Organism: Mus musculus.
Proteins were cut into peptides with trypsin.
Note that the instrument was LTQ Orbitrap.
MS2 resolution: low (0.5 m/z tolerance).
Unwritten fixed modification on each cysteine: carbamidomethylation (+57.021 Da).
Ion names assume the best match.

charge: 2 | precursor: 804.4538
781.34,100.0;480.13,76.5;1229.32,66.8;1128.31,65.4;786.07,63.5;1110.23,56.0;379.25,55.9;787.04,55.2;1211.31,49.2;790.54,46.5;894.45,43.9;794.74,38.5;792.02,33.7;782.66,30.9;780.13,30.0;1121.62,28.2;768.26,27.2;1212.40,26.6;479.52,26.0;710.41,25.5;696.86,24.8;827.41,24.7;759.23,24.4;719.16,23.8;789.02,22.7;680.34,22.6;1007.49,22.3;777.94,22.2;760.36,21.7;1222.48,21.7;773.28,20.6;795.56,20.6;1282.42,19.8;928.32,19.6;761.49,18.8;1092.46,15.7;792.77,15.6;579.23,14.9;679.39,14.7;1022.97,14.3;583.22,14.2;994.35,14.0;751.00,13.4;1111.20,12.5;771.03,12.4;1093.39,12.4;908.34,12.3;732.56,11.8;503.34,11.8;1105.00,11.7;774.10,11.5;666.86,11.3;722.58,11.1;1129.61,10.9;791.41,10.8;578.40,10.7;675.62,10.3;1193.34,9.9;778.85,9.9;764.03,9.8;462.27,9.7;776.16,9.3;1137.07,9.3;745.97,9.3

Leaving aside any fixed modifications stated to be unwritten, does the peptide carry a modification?
Yes. Present: a heavy SILAC label on K15.

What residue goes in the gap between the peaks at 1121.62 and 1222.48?
Peak-to-peak difference 100.86; matches threonine (T), residue mass 101.05.

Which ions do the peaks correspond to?
379.25 -> y(3) | 480.13 -> y(4) | 579.23 -> y(5) | 680.34 -> y(6) | 781.34 -> y(7) | 894.45 -> y(8) | 1007.49 -> y(9) | 1121.62 -> y(10) | 1222.48 -> y(11) | 776.16 -> y(14)++ | 827.41 -> b(8) | 928.32 -> b(9) | 1128.31 -> b(11) | 462.27 -> y(4)-H2O | 583.22 -> b(6)-H2O

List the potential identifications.
- GISQTNLITTVTPEK[Label:13C(6)] (99%)

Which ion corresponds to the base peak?
The ion observed at m/z 781.34 is y(7). It represents the last 7 residues (TTVTPEK), charge 1+.

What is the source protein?
Band 4.1-like protein 3 (Epb41l3, Q9WV92), residues 484 to 498 (not unique: other genes encoding it, 1).

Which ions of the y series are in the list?
y3, y4, y5, y6, y7, y8, y9, y10, y11 and y14.

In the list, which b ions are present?
b8, b9 and b11.